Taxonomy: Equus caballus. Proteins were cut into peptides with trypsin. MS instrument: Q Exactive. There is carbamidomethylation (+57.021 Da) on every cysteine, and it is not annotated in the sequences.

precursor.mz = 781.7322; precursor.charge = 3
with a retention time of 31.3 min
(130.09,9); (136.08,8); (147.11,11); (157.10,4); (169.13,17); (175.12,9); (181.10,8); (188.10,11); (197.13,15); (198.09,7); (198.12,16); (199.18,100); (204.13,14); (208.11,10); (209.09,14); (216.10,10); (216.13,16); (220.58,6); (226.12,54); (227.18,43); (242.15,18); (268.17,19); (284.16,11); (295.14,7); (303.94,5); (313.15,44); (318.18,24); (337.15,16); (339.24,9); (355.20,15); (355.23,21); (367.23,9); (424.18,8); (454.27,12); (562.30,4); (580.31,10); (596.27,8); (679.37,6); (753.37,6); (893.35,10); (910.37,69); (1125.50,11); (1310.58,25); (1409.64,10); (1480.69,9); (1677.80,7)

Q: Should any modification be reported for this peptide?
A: No.

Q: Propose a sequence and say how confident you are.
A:
  IIQPQSPVAVGQSKPGCYDNGK	high, 99%

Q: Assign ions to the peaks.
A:
m/z 130.09: y_1-NH3
m/z 136.08: immonium Y
m/z 147.11: y_1
m/z 157.10: VG internal
m/z 169.13: PV-CO internal
m/z 188.10: QS-CO internal
m/z 197.13: PV internal
m/z 198.09: QS-H2O internal
m/z 198.12: QP-CO internal
m/z 199.18: a_2
m/z 204.13: y_2
m/z 216.10: QS internal
m/z 216.13: SK internal
m/z 226.12: QP internal
m/z 227.18: b_2
m/z 242.15: IQ internal
m/z 268.17: PVA internal
m/z 284.16: SPV internal
m/z 295.14: PQS-H2O internal
m/z 313.15: PQS internal
m/z 318.18: y_3
m/z 355.20: SPVA internal
m/z 355.23: b_3
m/z 367.23: PVAV internal
m/z 580.31: PQSPVA internal
m/z 596.27: y_5
m/z 893.35: y_8-NH3
m/z 910.37: y_8
m/z 1125.50: y_10
m/z 1310.58: y_12
m/z 1409.64: y_13
m/z 1480.69: y_14

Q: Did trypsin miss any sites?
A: It has none.